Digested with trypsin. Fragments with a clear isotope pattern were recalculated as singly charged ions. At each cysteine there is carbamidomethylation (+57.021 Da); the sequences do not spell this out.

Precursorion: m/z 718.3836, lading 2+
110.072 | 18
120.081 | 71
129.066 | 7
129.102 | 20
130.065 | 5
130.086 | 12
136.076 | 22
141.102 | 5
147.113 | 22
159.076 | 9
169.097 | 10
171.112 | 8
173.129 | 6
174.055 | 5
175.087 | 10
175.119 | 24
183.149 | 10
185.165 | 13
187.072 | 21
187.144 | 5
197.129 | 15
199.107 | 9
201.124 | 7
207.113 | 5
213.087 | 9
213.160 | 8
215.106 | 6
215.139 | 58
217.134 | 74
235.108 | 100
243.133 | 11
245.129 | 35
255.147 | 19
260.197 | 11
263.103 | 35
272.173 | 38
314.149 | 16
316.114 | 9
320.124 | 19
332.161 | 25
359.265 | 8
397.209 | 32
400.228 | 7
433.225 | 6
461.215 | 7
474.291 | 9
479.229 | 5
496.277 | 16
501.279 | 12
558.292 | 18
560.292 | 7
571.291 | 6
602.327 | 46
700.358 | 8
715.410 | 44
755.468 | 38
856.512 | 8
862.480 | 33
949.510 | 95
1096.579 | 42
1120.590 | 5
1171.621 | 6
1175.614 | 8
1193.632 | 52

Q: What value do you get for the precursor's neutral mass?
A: 1434.753 Da = 2 × (m/z − 1.00728).

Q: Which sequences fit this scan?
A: {"EIPFSFLTTQPR": 0.99}

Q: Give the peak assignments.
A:
120.081 imm F
175.119 y1
207.113 int. FS-28
215.139 a2
217.134 int. PF-28
235.108 int. FS
243.133 b2
245.129 int. PF
255.147 y2-17
272.173 y2
314.149 int. PFS-18
332.161 int. PFS
400.228 y3
479.229 int. PFSF
501.279 y4
602.327 y5
715.410 y6
862.480 y7
949.510 y8
1096.579 y9
1175.614 y10-18
1193.632 y10

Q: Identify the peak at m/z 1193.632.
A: The identity of the m/z 1193.632 peak is y10: the last 10 residues (PFSFLTTQPR), charge 1+.